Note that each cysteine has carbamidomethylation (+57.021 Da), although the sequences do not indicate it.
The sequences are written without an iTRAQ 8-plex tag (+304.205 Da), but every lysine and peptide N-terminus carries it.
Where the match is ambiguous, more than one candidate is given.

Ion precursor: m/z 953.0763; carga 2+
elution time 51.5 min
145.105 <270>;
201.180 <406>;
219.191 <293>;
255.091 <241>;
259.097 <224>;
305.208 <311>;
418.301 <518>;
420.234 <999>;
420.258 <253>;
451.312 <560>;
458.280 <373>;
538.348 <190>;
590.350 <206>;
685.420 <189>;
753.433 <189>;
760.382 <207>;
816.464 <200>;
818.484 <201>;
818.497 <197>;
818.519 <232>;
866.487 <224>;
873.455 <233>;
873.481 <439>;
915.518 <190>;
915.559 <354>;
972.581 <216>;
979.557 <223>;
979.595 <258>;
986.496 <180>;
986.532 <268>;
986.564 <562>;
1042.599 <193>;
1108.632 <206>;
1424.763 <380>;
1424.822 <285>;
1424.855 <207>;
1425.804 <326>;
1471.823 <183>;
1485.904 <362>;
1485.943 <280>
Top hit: DPLIEVAVALEK - 90%
Molecular formula: C73[13C]14H149N19[15N]2O25
Error: -3.3 ppm
Bond coverage: 3 of 11
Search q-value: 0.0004
Order not fixed by the main ion series: P2-A7, V8-E11
Interpreted peaks:
451.312,y(1)
1485.904,y(11)
420.234,b(1)
1042.599,b(7)

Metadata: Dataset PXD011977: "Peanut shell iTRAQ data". The sample under study is from Arachis hypogaea. The sample: run type: fraction series; material: shell; extract: high-pH reversed-phase peptide fraction; itraq channels: mixed treatment conditions. The digestion used trypsin. The peptides were measured on TripleTOF 5600.